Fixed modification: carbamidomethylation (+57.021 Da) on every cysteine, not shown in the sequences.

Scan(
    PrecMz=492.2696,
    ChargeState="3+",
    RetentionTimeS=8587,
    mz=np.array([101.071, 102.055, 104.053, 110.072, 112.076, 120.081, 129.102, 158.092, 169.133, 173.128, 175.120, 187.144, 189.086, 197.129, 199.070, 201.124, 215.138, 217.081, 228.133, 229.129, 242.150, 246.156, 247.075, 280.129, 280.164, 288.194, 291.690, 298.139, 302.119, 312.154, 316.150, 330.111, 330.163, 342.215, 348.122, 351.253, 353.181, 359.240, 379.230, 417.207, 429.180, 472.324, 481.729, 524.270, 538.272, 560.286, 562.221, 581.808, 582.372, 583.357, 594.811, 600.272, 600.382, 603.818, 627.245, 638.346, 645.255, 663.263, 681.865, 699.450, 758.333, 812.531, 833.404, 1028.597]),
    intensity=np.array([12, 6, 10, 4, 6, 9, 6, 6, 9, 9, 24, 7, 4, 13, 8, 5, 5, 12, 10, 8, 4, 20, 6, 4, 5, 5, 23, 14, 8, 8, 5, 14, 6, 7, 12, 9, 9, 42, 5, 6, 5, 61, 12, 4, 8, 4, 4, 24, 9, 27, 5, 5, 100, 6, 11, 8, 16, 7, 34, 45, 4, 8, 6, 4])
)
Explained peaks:
y1 +R	175.120
y2 +A	246.156
y3 +L	359.240
y4 +I	472.324
y5 +Q	600.382
y6 +V	699.450
y7 +L	812.531
y9 +DT	1028.597
b2 +ES	217.081
b3 +V	316.150
b5 +MD	562.221
b6 +T	663.263
y1-NH3	158.092
y2-NH3	229.129
y3-NH3	342.215
y5-NH3	583.357
b2-H2O	199.070
b3-H2O	298.139
b4-H2O	429.180
b6-H2O	645.255
b7-H2O	758.333
a1	102.055
a2	189.086
internal TL-CO	187.144
internal TL-H2O	197.129
internal TL	215.138
internal VQ	228.133
internal QI	242.150
internal MD	247.075
internal DTL-H2O	312.154
internal MDT-H2O	330.111
internal DTL	330.163
internal MDT	348.122
immonium Q	101.071
immonium M	104.053
Call: ESVMDTLVQILAR (prob. 99%)
PTMs: none | Molecular formula: C63H111N17O21S | Precursor error: +0.6 ppm | Backbone bonds with an ion: 11 of 12 | Observed mass: 1473.787 Da | Order not fixed by the main ion series: E1-S2

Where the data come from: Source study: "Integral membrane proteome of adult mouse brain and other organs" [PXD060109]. Organism(s): Mus musculus. Sample conditions: genotype: wild type; material: skeletal muscle; extract: integral membrane fraction (carbonate-extracted); time: adult. Digestion was done with trypsin.